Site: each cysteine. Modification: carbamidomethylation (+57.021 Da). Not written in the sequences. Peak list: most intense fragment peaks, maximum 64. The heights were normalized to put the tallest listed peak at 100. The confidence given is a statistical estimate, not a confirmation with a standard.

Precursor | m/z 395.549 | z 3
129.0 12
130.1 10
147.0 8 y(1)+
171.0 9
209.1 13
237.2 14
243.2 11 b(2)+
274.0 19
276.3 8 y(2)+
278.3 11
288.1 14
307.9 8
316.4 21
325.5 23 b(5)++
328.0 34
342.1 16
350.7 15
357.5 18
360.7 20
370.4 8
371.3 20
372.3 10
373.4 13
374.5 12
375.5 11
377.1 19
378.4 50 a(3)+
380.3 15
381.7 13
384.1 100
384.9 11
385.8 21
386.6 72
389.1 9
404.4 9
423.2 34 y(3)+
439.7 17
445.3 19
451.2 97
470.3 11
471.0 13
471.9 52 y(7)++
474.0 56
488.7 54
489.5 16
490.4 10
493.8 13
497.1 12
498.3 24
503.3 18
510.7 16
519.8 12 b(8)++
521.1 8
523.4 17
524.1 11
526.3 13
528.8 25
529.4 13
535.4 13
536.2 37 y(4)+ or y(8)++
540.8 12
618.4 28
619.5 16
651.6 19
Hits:
1. NKYKDIFEK, probability 99%
Modifications: none
Calculated monoisotopic mass: 1183.6237 Da
Order not fixed by the main ion series: N1-K2, Y3-D5

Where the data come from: Experimental condition: material: root nodule bacteroids. Digested with trypsin. Note that the data were acquired on LTQ Orbitrap with CID fragmentation. Fragment masses are of low resolution, good to about 0.5 m/z.